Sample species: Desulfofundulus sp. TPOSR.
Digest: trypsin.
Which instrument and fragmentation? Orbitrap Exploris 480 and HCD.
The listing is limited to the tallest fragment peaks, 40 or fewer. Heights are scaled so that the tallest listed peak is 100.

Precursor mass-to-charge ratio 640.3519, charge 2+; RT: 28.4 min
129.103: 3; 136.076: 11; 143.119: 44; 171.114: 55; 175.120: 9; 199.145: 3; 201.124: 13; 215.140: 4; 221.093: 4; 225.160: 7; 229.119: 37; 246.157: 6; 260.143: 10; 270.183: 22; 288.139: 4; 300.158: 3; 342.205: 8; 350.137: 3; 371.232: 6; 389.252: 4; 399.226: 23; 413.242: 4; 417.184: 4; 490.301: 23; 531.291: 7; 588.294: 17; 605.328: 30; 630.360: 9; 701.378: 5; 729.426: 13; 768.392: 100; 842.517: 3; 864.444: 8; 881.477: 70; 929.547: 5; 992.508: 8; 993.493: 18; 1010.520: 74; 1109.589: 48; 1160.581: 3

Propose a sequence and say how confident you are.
{"AVVEIYDTTLR": 0.99}

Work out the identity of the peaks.
immonium Y (136.076) | a2 (143.119) | b2 (171.114) | y1 (175.120) | int VV (199.145) | int VE-CO (201.124) | int TL (215.140) | int VE (229.119) | b3 (270.183) | int VEI (342.205) | a4 (371.232) | y3 (389.252) | b4 (399.226) | y4 (490.301) | y5 (605.328) | y6 (768.392) | y7-NH3 (864.444) | y7 (881.477) | y8-NH3 (993.493) | y8 (1010.520) | y9 (1109.589)
Likely interfering peptide: YGESIVVGIDAR, charge 2, m/z 639.84; its peaks: b2 (221.093) | y2 (246.157) | b3 (350.137) | y5 (531.291) | y6 (630.360) | y7 (729.426) | y8 (842.517) | y9 (929.547)